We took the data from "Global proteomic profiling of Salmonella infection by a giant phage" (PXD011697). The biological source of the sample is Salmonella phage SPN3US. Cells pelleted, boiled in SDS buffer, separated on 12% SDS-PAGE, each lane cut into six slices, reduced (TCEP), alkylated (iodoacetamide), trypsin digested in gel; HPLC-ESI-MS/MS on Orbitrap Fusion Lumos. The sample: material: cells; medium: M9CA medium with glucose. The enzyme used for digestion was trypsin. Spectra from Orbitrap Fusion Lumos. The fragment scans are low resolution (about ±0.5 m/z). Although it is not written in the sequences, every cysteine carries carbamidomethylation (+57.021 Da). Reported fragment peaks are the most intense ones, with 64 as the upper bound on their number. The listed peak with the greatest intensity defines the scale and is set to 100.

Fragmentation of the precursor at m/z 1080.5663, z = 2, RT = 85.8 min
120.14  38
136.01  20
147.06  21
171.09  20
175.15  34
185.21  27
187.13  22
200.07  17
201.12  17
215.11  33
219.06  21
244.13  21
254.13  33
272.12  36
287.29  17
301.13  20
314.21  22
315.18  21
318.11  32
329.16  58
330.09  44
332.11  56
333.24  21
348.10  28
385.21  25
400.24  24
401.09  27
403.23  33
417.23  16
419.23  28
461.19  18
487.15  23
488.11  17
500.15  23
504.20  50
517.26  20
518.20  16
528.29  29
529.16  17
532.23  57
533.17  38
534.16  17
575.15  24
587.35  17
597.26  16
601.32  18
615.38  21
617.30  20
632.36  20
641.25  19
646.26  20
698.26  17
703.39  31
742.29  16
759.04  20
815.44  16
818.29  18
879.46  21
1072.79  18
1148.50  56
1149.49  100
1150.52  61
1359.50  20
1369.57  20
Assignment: ALFAEIFGYPATHTIQAPGR (near certain)
Intensity explained: 34%; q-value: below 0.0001; Neutral mass: 2159.118 Da; Order taken from the database: A1-L2, I6-Y9, P10-T12, P18-G19
Fragment ions: y3 at 329.16; b5 at 532.23; b3 at 332.11; y11 at 1148.50; F immonium at 120.14; y1 at 175.15; y2-17 at 215.11; b4 at 403.23; y5 at 528.29; b2 at 185.21; b4-18 at 385.21; y4 at 400.24; b3-18 at 314.21; y8 at 879.46; a6 at 617.30; Y immonium at 136.01; y6 at 641.25; y7 at 742.29